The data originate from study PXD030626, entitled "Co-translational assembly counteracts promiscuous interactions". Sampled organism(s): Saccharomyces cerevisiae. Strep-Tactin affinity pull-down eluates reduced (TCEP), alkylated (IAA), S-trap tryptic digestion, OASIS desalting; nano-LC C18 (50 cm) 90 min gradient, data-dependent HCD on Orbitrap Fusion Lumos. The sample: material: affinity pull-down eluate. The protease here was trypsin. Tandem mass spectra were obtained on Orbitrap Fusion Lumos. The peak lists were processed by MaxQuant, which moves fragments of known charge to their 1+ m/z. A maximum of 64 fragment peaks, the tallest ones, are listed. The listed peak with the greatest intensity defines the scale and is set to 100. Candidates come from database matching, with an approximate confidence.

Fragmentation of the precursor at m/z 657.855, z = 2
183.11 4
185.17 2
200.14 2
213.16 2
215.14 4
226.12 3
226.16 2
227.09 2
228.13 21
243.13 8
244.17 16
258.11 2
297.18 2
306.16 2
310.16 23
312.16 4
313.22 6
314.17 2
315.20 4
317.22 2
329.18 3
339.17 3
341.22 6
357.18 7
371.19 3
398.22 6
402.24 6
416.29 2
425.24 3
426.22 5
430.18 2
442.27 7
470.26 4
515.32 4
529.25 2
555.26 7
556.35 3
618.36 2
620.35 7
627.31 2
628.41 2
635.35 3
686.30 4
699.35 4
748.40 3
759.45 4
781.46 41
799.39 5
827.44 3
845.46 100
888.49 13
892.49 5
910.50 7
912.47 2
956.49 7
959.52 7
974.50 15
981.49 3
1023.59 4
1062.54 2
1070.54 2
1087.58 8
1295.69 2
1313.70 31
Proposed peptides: {"LNLEGDFKKTK and a sodium ion in place of a proton (+21.982 Da), position not fixed by the fragments": "weak, 40%", "another sequence or form": "weak, 60%"}
Observed mass: 1313.695 Da
Assignments: 845.46 [y7+]; 974.50 [y8+]; 1087.58 [y9+]; 228.13 [b2+]; 341.22 [b3+]; 470.26 [b4+]; 827.44 [y7-H2O+]; 956.49 [y8-H2O+]; 1070.54 [y9-NH3+]; 200.14 [a2+]; 313.22 [a3+]; 442.27 [a4+]; 339.17 [internal NLE-H2O]; 357.18 [internal NLE]